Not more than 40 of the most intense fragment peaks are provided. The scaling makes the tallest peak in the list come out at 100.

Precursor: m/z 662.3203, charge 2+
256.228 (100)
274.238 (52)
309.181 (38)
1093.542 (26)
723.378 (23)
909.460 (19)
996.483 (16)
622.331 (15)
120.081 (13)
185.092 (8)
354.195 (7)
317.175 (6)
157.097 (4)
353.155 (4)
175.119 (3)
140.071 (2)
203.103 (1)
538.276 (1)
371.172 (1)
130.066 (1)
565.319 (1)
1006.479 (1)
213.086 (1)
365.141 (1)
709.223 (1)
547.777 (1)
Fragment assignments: F immonium = 120.081; y(1)+ = 175.119; a(2)+ = 203.103; b(2)-H2O+ = 213.086; internal PSW = 371.172; y(10)-H2O++ = 538.276; y(6)+ = 622.331; y(7)+ = 723.378; y(8)+ = 909.460; y(9)+ = 996.483; y(10)+ = 1093.542
Rank 1: ETPSWTGSGFVR - 0.99
Formula: C59H86N16O19
Calculated mass: 1322.6255 Da
Precursor error: +0.4 ppm
Explained intensity: 34%
Backbone bonds with an ion: 6 of 11
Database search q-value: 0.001
Protein: Laminin subunit beta-2 (LAMB2, P55268)
Location: 590-601
Organism: Homo sapiens
Measured neutral mass: 1322.626 Da
Residues the ladder does not order: E1-T2, G7-V11

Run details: This sample is of Homo sapiens origin. Conditions of this sample: extract: MHC class I immunoprecipitated peptides. There was no protease digestion in this experiment. Spectra from orbitrap.